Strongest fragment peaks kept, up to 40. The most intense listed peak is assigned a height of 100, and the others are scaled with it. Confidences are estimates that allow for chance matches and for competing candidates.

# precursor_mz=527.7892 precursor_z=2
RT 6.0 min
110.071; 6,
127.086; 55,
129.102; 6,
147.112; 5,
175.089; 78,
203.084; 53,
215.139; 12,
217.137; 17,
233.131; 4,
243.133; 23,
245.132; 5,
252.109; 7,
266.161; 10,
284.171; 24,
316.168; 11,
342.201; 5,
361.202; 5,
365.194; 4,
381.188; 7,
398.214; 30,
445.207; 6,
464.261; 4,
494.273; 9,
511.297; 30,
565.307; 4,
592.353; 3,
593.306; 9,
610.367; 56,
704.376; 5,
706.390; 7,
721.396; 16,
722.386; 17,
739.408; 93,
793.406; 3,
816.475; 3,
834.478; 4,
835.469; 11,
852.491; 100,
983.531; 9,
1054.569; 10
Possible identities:
- AMIEVINHK (prob. 99%)
Chemical formula: C46H79N13O13S; Theoretical neutral mass: 1053.5641 Da; Matched intensity: 88%
Ion assignments: 147.11 (y1), 284.17 (y2), 398.21 (y3), 511.30 (y4), 610.37 (y5), 739.41 (y6), 852.49 (y7), 983.53 (y8), 203.08 (b2), 316.17 (b3), 445.21 (b4), 129.10 (y1-H2O), 266.16 (y2-H2O), 381.19 (y3-NH3), 494.27 (y4-NH3), 721.40 (y6-H2O), 722.39 (y6-NH3), 361.20 (y6-H2O++), 834.48 (y7-H2O), 835.47 (y7-NH3), 175.09 (a2), 1054.57 (p), 215.14 (internal-IE-CO), 217.14 (internal-MI-CO), 243.13 (internal-IE), 245.13 (internal-MI), 252.11 (internal-NH), 342.20 (internal-IEV), 365.19 (internal-INH), 464.26 (internal-VINH), 110.07 (immonium H)

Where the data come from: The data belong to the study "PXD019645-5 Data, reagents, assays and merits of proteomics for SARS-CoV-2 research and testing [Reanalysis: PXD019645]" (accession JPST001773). The digest was prepared with trypsin. The experiment used Orbitrap Fusion Lumos as its mass spectrometer.